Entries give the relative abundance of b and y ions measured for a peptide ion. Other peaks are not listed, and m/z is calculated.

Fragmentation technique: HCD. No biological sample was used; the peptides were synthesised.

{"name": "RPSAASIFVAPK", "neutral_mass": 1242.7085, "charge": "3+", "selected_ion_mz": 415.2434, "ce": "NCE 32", "msms": [[147.113, 23, "y1"], [207.639, 1, "y4^2+"], [244.166, 100, "y2"], [254.161, 3, "b2"], [281.173, 4, "y5^2+"], [285.653, 4, "b6^2+"], [315.203, 46, "y3"], [341.193, 4, "b3"], [342.195, 3, "b7^2+"], [412.230, 26, "b4"], [414.271, 25, "y4"], [415.730, 3, "b8^2+"], [465.264, 2, "b9^2+"], [483.267, 27, "b5"], [549.309, 1, "b11^2+"], [561.340, 45, "y5"], [570.299, 65, "b6"], [674.424, 4, "y6"], [683.383, 26, "b7"], [761.456, 3, "y7"], [830.452, 4, "b8"]]}

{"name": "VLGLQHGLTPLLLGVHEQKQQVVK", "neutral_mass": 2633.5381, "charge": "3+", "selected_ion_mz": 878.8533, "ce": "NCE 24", "msms": [[147.113, 11, "y1"], [213.160, 9, "b2"], [246.181, 19, "y2"], [270.181, 22, "b3"], [301.187, 9, "y5^2+"], [383.265, 17, "b4"], [511.324, 19, "b5"], [562.315, 29, "y9^2+"], [565.340, 10, "b11^2+"], [601.367, 8, "y5"], [621.882, 15, "b12^2+"], [640.359, 17, "y11^2+"], [648.383, 40, "b6"], [696.902, 11, "y12^2+"], [705.404, 14, "b7"], [706.935, 10, "b14^2+"], [824.998, 16, "b16^2+"], [858.512, 26, "y15^2+"], [889.520, 24, "b17^2+"], [909.036, 22, "y16^2+"], [919.536, 10, "b9"], [953.549, 18, "b18^2+"], [965.578, 29, "y17^2+"], [986.563, 20, "y8"], [994.089, 100, "y18^2+"], [1017.597, 17, "b19^2+"], [1062.618, 98, "y19^2+"], [1081.626, 9, "b20^2+"], [1123.622, 29, "y9"], [1126.647, 27, "y20^2+"], [1129.673, 14, "b11"], [1145.655, 15, "b21^2+"], [1195.189, 29, "b22^2+"], [1242.757, 13, "b12"], [1244.724, 10, "b23^2+"], [1279.712, 19, "y11"]]}

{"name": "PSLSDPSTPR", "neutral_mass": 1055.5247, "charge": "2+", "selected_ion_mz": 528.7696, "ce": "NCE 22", "msms": [[175.119, 3, "y1"], [185.092, 33, "b2"], [272.172, 9, "y2"], [298.176, 18, "b3"], [385.208, 13, "b4"], [436.727, 3, "y8^2+"], [460.251, 3, "y4"], [480.243, 3, "y9^2+"], [500.235, 71, "b5"], [557.304, 100, "y5"], [672.331, 18, "y6"], [759.363, 34, "y7"], [872.447, 25, "y8"], [959.479, 20, "y9"]]}

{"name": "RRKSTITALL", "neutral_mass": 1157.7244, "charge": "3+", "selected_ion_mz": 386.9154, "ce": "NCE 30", "msms": [[132.102, 35, "y1"], [245.186, 4, "y2"], [313.210, 1, "b2"], [371.738, 3, "b6^2+"], [422.262, 17, "b7^2+"], [457.780, 100, "b8^2+"], [514.322, 44, "b9^2+"], [914.553, 4, "b8"]]}